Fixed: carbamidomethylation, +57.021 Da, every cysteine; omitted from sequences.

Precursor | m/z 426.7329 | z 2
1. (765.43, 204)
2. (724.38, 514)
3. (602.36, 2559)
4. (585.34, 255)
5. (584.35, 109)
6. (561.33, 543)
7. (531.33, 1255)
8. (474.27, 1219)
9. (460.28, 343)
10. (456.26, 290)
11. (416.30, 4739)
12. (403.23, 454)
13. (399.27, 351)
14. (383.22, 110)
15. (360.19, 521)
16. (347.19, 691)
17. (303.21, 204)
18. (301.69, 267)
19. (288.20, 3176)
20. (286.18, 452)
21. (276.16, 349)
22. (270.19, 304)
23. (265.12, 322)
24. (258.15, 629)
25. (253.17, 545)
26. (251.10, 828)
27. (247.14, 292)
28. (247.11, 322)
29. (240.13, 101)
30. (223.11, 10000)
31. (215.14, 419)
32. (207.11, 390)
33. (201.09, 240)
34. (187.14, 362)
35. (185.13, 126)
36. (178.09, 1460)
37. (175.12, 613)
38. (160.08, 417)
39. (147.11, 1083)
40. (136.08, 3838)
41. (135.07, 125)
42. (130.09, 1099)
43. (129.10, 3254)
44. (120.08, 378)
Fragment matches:
mz,ion
147.11,y1
303.21,y2
416.30,y3
531.33,y4
602.36,y5
301.69,y5²⁺
765.43,y6
383.22,y6²⁺
251.10,b2
129.10,y1-H2O
130.09,y1-NH3
399.27,y3-NH3
584.35,y5-H2O
585.34,y5-NH3
223.11,a2
270.19,internal LR
456.26,internal ADLR
136.08,Imm-Y
Candidate sequences:
  SYADLRK - 0.99
Modified residues: none; Elemental formula: C37H61N11O12; Calculated monoisotopic mass: 851.4501 Da; Error: +1.3 ppm; Share of listed intensity explained: 67%; Source protein: RNA polymerase sigma factor RpoD (rpoD, Q73N10); Protein positions: 305-311; Organism: Treponema denticola

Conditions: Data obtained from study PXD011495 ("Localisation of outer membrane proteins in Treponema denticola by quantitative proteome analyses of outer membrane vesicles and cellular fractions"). The sample was taken from Treponema denticola ATCC 35405. The sample: strain: ATCC 35405. The digesting enzyme was trypsin. Acquisition instrument: Q Exactive.